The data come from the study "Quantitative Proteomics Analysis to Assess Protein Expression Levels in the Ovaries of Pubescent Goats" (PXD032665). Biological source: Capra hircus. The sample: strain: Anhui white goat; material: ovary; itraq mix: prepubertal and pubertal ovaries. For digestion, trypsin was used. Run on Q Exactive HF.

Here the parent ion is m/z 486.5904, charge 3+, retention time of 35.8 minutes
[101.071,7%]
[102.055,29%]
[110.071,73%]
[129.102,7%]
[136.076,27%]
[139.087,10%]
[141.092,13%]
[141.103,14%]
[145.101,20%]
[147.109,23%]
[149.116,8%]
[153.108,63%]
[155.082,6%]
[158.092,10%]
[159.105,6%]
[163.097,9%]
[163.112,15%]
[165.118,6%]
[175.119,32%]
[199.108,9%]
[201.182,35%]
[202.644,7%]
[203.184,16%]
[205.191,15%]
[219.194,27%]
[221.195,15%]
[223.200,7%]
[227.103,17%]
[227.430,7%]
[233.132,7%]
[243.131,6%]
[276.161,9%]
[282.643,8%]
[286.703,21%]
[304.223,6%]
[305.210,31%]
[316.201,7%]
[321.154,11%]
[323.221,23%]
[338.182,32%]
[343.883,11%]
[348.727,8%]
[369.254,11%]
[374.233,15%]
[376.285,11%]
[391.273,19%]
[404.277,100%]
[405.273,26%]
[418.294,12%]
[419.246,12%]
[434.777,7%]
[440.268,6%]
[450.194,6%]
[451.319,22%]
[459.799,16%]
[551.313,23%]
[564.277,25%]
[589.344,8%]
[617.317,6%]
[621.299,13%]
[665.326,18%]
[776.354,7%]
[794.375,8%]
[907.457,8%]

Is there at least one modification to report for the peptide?
Yep: an iTRAQ 8-plex tag on the N-terminus and oxidation on M2.

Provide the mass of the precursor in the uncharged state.
That works out to 1456.749 Da: (m/z − 1.00728) × 3.

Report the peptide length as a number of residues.
Residue count: 9.

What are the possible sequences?
(+304.21)-VM(+15.99)LETPEYR, 99%

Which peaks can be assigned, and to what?
mz,ion
404.277,b1
175.119,y1
338.182,y2
305.210,cleaved tag
102.055,imm. E
136.076,imm. Y
564.277,y4
551.313,b2
665.326,y5
321.154,y2-NH3
376.285,a1
158.092,y1-NH3
907.457,y7
282.643,y4++
794.375,y6
776.354,y6-H2O
450.194,y3-NH3

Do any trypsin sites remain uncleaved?
Zero.

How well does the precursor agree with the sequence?
m/z (calc) = 486.5919; error = -3.1 ppm.

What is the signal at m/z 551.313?
That peak, m/z 551.313, is b2: the first 2 residues (VM), charge 1+.

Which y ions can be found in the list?
y1, y2, y4, y5, y6 and y7.